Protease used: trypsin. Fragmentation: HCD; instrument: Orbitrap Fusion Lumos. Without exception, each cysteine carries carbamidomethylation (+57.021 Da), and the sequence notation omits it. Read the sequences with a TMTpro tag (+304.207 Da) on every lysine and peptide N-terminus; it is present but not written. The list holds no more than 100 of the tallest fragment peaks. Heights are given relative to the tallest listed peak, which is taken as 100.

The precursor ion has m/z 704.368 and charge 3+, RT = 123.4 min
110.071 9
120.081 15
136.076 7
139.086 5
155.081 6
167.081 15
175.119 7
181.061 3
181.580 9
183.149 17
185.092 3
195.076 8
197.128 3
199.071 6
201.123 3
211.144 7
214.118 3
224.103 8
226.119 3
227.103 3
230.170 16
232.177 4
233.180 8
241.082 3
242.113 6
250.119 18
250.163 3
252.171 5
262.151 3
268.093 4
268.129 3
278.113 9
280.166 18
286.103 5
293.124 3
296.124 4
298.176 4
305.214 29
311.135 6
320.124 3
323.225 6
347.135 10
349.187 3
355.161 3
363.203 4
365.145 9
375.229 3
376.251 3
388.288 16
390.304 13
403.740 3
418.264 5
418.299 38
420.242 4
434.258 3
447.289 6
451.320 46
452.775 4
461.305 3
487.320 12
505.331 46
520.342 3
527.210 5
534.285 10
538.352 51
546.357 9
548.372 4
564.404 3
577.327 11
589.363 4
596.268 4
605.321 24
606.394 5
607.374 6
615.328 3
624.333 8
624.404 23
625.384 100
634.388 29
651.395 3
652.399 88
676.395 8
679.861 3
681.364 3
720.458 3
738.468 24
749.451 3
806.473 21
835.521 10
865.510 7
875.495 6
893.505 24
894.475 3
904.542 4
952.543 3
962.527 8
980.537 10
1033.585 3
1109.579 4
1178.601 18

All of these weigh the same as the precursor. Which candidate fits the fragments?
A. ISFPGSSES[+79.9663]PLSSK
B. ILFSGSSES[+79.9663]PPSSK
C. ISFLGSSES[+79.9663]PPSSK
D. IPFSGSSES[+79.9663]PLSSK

It is A, ISFPGSSES[+79.9663]PLSSK. Matching the b and y ions to the spectrum gives 14 for A, 4 for B, 6 for C and 12 for D.

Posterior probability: 99%
Ions assigned: 451.320 y1, 538.352 y2, 625.384 y3, 738.468 y4, 835.521 y5, 418.264 y5^2+, 418.299 b1, 505.331 b2, 652.399 b3, 749.451 b4, 806.473 b5, 893.505 b6, 980.537 b7, 1109.579 b8, 520.342 y2-H2O, 607.374 y3-H2O, 720.458 y4-H2O, 904.542 y6-H3PO4, 452.775 y6-H3PO4^2+, 1033.585 y7-H3PO4, 681.364 y11-H3PO4^2+, 487.320 b2-H2O, 634.388 b3-H2O, 875.495 b6-H2O, 962.527 b7-H2O, 1178.601 b9-H3PO4, 390.304 a1, 624.404 a3, 865.510 a6, 952.543 a7, 155.081 internal PG, 183.149 internal PL-CO, 201.123 internal LS, 211.144 internal PL, 224.103 internal PGS-H2O, 242.113 internal PGS, 280.166 internal PLS-H2O, 298.176 internal PLS, 120.081 immonium F, 305.214 intact tag